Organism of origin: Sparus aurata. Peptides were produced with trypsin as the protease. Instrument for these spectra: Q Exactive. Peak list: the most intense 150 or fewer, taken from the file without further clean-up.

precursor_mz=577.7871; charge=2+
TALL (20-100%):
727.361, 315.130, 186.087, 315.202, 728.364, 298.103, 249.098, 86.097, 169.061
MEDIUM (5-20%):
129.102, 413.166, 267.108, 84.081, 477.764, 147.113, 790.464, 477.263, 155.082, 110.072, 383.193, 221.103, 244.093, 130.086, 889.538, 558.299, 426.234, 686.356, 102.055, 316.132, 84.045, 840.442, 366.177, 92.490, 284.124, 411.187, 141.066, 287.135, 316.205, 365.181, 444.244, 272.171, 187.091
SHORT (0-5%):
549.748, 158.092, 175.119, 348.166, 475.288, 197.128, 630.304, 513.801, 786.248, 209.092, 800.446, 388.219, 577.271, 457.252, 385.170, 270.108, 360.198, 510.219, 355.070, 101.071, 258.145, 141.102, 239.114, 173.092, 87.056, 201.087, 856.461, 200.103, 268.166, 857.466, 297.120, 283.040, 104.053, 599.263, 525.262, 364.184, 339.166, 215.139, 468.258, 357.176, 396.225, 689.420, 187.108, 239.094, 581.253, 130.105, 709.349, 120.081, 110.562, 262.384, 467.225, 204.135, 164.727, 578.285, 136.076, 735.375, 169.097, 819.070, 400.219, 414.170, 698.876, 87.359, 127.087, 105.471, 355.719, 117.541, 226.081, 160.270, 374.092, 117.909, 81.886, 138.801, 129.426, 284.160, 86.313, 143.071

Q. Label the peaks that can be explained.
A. 84.045: immonium E-18; 84.081: immonium K-17; 86.097: immonium L/I; 87.056: immonium N; 102.055: immonium E; 129.102: y1-18; 130.086: y1-17; 130.105: y1-18 iso1; 141.102: internal-PA-28; 147.113: y1; 158.092: a2; 169.061: b2-17; 169.097: internal-PA; 186.087: b2; 187.091: b2 iso1; 226.081: internal-NE-18; 244.093: internal-NE; 284.124: internal-PAD; 287.135: a3; 297.120: b3-18; 298.103: b3-17; 315.130: b3; 315.202: y3; 316.132: b3 iso1; 316.205: y3 iso1; 339.166: internal-NEI-18; 357.176: internal-NEI; 364.184: y7^2+; 411.187: b4-17; 413.166: internal-PADE; 414.170: internal-PADE iso1; 426.234: y4-18; 444.244: y4; 510.219: internal-PADEP; 525.262: b5; 581.253: internal-PADEPA; 630.304: y6; 709.349: y7-18; 727.361: y7; 728.364: y7 iso1; 840.442: y8

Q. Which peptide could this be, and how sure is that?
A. ANEIPADEPAK (99%)

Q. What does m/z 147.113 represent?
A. m/z 147.113 corresponds to y1, i.e. the last residue (K), charge 1+.